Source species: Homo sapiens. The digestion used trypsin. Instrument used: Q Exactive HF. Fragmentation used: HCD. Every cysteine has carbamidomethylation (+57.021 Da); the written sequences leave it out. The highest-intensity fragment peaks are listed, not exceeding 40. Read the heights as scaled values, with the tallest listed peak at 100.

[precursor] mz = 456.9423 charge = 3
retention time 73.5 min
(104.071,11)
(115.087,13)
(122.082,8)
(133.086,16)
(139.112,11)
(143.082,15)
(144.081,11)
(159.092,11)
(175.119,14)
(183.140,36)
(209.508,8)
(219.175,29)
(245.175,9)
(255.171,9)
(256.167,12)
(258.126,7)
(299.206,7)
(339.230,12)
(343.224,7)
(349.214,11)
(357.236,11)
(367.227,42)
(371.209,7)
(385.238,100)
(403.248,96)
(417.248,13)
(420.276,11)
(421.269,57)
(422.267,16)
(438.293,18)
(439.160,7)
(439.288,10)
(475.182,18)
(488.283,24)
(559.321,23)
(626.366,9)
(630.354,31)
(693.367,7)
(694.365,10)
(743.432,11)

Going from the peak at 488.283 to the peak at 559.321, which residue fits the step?
The distance between the peaks is 71.038, which fits the residue mass of alanine (A), 71.037.

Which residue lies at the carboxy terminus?
Arginine [R].

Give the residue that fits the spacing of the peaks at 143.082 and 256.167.
Gap: 113.085 | Match: leucine or isoleucine (L/I) | Residue mass: 113.084

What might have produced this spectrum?
AALLWALAAALER, probability 0.99

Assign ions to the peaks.
  175.119 y1+
  417.248 y3+
  488.283 y4+
  559.321 y5+
  630.354 y6+
  143.082 b2+
  256.167 b3+
  626.366 b6+
  115.087 a2+
  371.209 int(LWA)
  159.092 imm W

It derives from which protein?
Aldehyde dehydrogenase family 16 member A1 (ALDH16A1, Q8IZ83), residues 589 to 601.